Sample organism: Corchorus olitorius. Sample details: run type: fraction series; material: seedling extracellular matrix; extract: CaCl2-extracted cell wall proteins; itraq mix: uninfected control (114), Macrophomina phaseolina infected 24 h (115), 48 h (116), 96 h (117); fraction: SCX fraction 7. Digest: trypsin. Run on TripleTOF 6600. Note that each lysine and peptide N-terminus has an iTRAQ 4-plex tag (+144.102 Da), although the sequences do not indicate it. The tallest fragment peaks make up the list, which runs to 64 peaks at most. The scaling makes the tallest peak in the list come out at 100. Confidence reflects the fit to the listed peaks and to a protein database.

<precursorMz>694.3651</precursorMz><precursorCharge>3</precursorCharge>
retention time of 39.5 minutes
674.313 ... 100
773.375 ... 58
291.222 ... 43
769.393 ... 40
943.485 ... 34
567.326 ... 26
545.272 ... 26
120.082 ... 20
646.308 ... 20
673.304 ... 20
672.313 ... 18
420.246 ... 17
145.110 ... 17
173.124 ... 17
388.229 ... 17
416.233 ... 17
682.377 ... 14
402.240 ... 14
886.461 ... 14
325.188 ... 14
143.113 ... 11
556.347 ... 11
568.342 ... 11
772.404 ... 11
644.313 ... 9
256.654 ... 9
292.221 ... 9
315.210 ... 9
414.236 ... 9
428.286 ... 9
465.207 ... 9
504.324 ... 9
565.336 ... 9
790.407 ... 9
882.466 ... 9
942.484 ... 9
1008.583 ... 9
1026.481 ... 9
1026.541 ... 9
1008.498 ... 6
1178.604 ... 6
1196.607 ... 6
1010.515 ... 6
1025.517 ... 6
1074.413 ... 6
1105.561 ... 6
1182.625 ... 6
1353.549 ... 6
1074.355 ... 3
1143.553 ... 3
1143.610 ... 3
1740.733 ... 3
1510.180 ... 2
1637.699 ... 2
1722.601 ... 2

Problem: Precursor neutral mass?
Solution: The neutral mass is 2080.073 Da, from (m/z − 1.00728) × 3.

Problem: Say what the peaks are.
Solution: y1 at 291.222, y5 at 769.393, y3 at 567.326, imm. F at 120.082, b5 at 673.304, y2 at 420.246, cleaved tag at 145.110, y4 at 682.377, y2-H2O at 402.240, b6 at 772.404, y1 13C at 292.221, y6 at 882.466, b8 at 942.484, y8 at 1026.541, y8-H2O at 1008.498, y10-H2O at 1178.604, y10 at 1196.607, b11-NH3 at 1182.625

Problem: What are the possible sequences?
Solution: NGVEEVLGLGSLSDFEK (prob. 99%)